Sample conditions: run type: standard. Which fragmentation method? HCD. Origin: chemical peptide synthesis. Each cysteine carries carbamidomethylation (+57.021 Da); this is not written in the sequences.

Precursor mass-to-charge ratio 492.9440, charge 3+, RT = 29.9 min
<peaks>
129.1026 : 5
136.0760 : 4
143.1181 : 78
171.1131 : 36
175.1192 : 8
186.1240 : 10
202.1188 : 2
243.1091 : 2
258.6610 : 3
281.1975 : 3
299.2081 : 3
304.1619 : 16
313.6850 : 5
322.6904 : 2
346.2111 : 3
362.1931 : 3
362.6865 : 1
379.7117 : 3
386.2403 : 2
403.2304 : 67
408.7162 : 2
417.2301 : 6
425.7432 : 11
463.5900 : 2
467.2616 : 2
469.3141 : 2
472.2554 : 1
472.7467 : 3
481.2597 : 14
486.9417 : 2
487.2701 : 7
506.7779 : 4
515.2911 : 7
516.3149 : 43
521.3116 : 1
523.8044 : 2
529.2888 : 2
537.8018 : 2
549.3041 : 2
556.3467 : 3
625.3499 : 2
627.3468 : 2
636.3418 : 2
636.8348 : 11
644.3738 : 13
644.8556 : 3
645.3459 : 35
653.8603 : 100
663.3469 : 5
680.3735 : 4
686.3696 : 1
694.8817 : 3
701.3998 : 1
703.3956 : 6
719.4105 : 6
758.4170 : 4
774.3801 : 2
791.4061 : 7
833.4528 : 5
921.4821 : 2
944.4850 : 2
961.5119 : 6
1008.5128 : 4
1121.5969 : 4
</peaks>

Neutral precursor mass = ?
1475.810 Da, which is the difference m/z − 1.00728 multiplied by 3.

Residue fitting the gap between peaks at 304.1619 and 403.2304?
With a residue mass of 99.0684, valine (V) matches the gap of 99.0685.

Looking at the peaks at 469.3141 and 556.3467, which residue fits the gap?
The residue mass of serine (S) is 87.0320, which matches the gap of 87.0326.

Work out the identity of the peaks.
175.1192,y1 +R
304.1619,y2 +E
403.2304,y3 +V
202.1188,y3++
516.3149,y4 +L
258.6610,y4++
644.3738,y5 +Q
322.6904,y5++
758.4170,y6 +N
379.7117,y6++
921.4821,y7 +Y
1008.5128,y8 +S
1121.5969,y9 +L
625.3499,y10++ +K
653.8603,y11++ +G
703.3956,y12++ +V
171.1131,b2 +AV
469.3141,b5 +GKL
556.3467,b6 +S
719.4105,b7 +Y
833.4528,b8 +N
417.2301,b8++
961.5119,b9 +Q
481.2597,b9++
537.8018,b10++ +L
627.3468,y5-NH3
313.6850,y5-H2O++
644.8556,y11-H2O++
645.3459,y11-NH3++
694.8817,y12-NH3++
701.3998,b7-H2O
408.7162,b8-NH3++
944.4850,b9-NH3
472.2554,b9-H2O++
472.7467,b9-NH3++
529.2888,b10-NH3++
143.1181,a2
486.9417,precursor-H2O+++
487.2701,precursor-NH3+++
186.1240,GK internal
243.1091,NQ internal
299.2081,GKL internal
386.2403,GKLS internal
136.0760,immonium Y

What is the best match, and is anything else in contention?
AVGKLSYNQLVER
Assignment confidence: firm, 99%